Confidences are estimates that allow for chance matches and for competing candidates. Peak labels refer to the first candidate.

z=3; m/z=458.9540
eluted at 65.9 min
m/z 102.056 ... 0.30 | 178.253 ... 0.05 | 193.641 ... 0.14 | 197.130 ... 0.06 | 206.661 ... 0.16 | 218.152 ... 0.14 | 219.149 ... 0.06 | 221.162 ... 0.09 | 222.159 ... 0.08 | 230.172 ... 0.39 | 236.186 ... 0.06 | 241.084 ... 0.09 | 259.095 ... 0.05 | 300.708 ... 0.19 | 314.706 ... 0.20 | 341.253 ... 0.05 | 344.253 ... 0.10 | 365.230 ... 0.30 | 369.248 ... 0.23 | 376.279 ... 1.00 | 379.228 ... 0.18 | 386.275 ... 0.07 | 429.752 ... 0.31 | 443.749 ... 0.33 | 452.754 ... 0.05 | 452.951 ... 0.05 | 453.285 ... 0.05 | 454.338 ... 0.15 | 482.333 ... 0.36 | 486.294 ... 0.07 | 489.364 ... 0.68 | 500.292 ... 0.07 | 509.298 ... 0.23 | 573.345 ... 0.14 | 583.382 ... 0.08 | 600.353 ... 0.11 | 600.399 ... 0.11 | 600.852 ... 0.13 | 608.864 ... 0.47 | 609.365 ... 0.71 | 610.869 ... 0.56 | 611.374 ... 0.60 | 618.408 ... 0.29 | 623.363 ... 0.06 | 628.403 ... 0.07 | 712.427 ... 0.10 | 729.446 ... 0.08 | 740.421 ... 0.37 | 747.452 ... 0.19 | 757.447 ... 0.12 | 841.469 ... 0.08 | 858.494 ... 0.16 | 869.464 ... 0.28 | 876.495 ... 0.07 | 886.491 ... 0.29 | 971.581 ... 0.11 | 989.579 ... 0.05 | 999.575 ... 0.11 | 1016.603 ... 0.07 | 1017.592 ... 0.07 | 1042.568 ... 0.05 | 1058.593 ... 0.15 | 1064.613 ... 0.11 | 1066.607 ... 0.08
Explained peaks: [(376.279, "y1 +K[+229.1629]"), (489.364, "y2 +L"), (618.408, "y3 +E"), (747.452, "y4 +E"), (876.495, "y5 +E"), (989.579, "y6 +I"), (386.275, "b1 +[+229.1629]-R"), (193.641, "b1++"), (628.403, "b3 +IE"), (314.706, "b3++"), (757.447, "b4 +E"), (379.228, "b4++"), (886.491, "b5 +E"), (443.749, "b5++"), (999.575, "b6 +L"), (500.292, "b6++"), (600.399, "y3-H2O"), (729.446, "y4-H2O"), (482.333, "b2-NH3"), (611.374, "b3-NH3"), (740.421, "b4-NH3"), (869.464, "b5-NH3"), (858.494, "a5"), (971.581, "a6"), (452.951, "precursor-H2O+++"), (241.084, "internal-EE-H2O"), (259.095, "internal-EE"), (102.056, "E immonium"), (230.172, "intact tag"), (453.285, "precursor-H2O+++ iso1")]
Best hit: [+229.1629]-RIEEELK[+229.1629] - near certain
Mods: a TMT 6/10/11-plex tag on the N-terminus and a TMT 6/10/11-plex tag on K7; Elemental formula: C55[13C]8H109N13[15N]2O18; Theoretical neutral mass: 1373.8284 Da; Mass error: +8.5 ppm; Bond coverage: 6 of 6; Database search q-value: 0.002; Species: Desulfitobacterium hafniense; Observed mass: 1373.840 Da

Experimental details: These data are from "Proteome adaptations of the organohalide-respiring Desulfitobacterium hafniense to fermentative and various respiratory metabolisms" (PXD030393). Sampled organism(s): Desulfitobacterium hafniense DCB-2. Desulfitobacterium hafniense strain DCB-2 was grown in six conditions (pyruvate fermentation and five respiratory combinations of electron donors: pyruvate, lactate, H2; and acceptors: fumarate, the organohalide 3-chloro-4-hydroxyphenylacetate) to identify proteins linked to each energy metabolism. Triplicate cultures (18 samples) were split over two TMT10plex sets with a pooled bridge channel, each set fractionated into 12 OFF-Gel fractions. Proteins were cut into peptides with trypsin. Measured on Orbitrap Fusion Lumos (HCD).